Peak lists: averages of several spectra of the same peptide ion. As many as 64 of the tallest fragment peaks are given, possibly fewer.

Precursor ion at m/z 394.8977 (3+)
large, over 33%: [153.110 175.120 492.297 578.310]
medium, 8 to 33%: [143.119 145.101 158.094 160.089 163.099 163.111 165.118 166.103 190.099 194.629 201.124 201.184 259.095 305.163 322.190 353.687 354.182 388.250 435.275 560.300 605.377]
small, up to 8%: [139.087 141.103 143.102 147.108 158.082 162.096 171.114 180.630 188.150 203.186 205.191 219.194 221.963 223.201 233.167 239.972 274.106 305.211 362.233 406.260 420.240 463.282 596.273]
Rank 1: [iTRAQ8plex]-TGDIGLFR
Reliability: 99%
Mods: an iTRAQ 8-plex tag on the N-terminus
Elemental formula: C46[13C]7H87N14[15N]O15
Monoisotopic mass: 1181.6711 Da
Bond coverage: 7 of 7
Protein: Alanine--tRNA ligase (alaS, P00957)
Residues: 674-681
Peak assignments:
mz,ion
143.119,int(IG-CO)
158.094,y1-NH3
171.114,int(IG)
175.120,y1
305.163,y2-NH3
305.211,cleaved tag
322.190,y2
406.260,b1
435.275,y3
463.282,b2
492.297,y4
560.300,b3-H2O
578.310,b3
605.377,y5

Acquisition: The origin of the sample is Escherichia coli. The fragments were produced by HCD.